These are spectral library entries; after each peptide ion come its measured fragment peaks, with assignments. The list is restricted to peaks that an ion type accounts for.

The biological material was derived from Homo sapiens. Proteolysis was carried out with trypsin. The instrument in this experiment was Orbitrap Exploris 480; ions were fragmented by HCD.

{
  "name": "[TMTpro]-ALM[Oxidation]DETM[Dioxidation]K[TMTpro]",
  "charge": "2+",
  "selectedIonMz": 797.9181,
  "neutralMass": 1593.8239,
  "Mz": [305.214, 348.256, 376.251, 451.318, 461.340, 489.334, 572.371, 614.349, 636.368, 687.398, 698.371, 715.397, 751.396, 765.918, 788.911, 816.439, 826.428, 844.438, 880.438, 917.486, 959.464, 1042.503, 1080.519, 1106.500, 1144.520, 1155.587, 1219.583],
  "RelativeIntensity": [13, 7, 24, 8, 6, 11, 4, 9, 2, 12, 2, 11, 5, 100, 2, 6, 2, 13, 3, 4, 10, 13, 3, 3, 3, 11, 3],
  "annotation": ["cleaved tag", "a1", "b1", "y1", "a2", "b2", "b3-CH4SO", "y2", "b3", "b4-CH4SO", "y3-NH3", "y3", "b4", "precursor-CH4SO(2+)", "precursor-H2O(2+)", "b5-CH4SO", "y4-H2O", "y4", "b5", "b6-CH4SO", "y5", "y6-CH4SO", "b7-CH4SO", "y6", "b7", "y7-CH4SO", "y7"]
}
Confidence in the match: high, 90%

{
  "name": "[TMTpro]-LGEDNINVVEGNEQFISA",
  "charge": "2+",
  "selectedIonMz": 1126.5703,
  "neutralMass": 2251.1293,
  "Mz": [120.081, 301.114, 305.214, 354.140, 372.151, 418.298, 429.171, 430.156, 475.318, 604.360, 719.388, 833.430, 918.520, 946.515, 1043.536, 1060.557, 1131.629, 1159.626, 1241.663, 1258.695, 1387.738, 1444.752],
  "RelativeIntensity": [45, 19, 20, 8, 9, 30, 10, 10, 8, 13, 24, 65, 12, 56, 7, 86, 15, 100, 10, 55, 33, 9],
  "annotation": ["imm(F)", "EGN internal", "cleaved tag", "NEQ-H2O internal", "NEQ internal", "b1", "GNEQ internal", "EGNE internal", "b2", "b3", "b4", "b5", "a6", "b6", "b7-NH3", "b7", "a8", "b8", "b9-NH3", "b9", "b10", "b11"]
}
Confidence in the match: very high, 99%

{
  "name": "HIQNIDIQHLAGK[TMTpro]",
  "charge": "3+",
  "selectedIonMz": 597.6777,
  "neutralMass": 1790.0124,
  "Mz": [110.071, 223.155, 242.149, 243.108, 251.150, 266.124, 305.214, 356.192, 361.198, 379.208, 415.263, 451.319, 471.219, 493.251, 508.340, 550.284, 562.350, 578.340, 579.377, 606.333, 692.461, 721.362, 806.449, 829.519, 834.446, 934.506, 940.551, 945.478, 946.482, 962.504],
  "RelativeIntensity": [100, 40, 2, 3, 18, 2, 10, 2, 8, 5, 3, 16, 2, 3, 19, 2, 2, 2, 37, 5, 15, 18, 2, 6, 7, 2, 2, 2, 2, 14],
  "annotation": ["imm(H)", "a2", "IQ internal", "QN internal", "b2", "QH internal", "cleaved tag", "IQN internal", "b3-H2O", "b3", "y5(2+)", "y1", "QNID internal", "b4", "y2", "b9(2+)", "y3-NH3", "a5", "y3", "b5", "y4", "b6", "a7", "y5", "b7", "a8", "y6-NH3", "b8-NH3", "b8-NH3 13C", "b8"]
}
Confidence in the match: very high, 99%

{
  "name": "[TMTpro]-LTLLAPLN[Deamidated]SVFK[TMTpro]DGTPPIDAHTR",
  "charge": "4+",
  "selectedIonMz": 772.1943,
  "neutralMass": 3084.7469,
  "Mz": [110.071, 120.080, 175.118, 183.149, 211.144, 305.214, 326.170, 390.303, 405.215, 413.202, 418.298, 453.742, 484.261, 494.260, 501.334, 519.345, 580.378, 599.287, 604.434, 614.418, 632.429, 695.404, 712.368, 717.518, 745.513, 757.407, 788.553, 806.439, 809.424, 816.549, 870.965, 879.974, 889.449, 906.477, 929.507, 973.024, 1007.528, 1021.531, 1030.537, 1046.535, 1064.546, 1087.079, 1126.601, 1135.608, 1179.572],
  "RelativeIntensity": [4, 10, 7, 30, 13, 12, 11, 4, 6, 5, 16, 20, 39, 3, 8, 32, 4, 7, 9, 11, 100, 5, 3, 5, 71, 4, 3, 14, 17, 73, 3, 16, 4, 39, 7, 14, 5, 5, 24, 5, 50, 7, 3, 13, 21],
  "annotation": ["imm(H)", "imm(F)", "y1", "PL-CO internal", "PL internal", "cleaved tag", "PLN[Deamidated] internal", "a1", "y7(2+)", "PLN[Deamidated]S internal", "b1", "y8(2+)", "y4", "PPIDA internal", "b2-H2O", "b2", "FK[TMTpro] internal", "y5", "a3", "b3-H2O", "b3", "FK[TMTpro]D internal", "y6", "a4", "b4", "y18(3+)", "a5", "y12(2+)", "y7", "b5", "y13-H2O(2+)", "y13(2+)", "y8-NH3", "y8", "y14(2+)", "y15(2+)", "y9", "y16-H2O(2+)", "y16(2+)", "y10-H2O", "y10", "y17(2+)", "y18-H2O(2+)", "y18(2+)", "y11"]
}
Confidence in the match: very high, 98%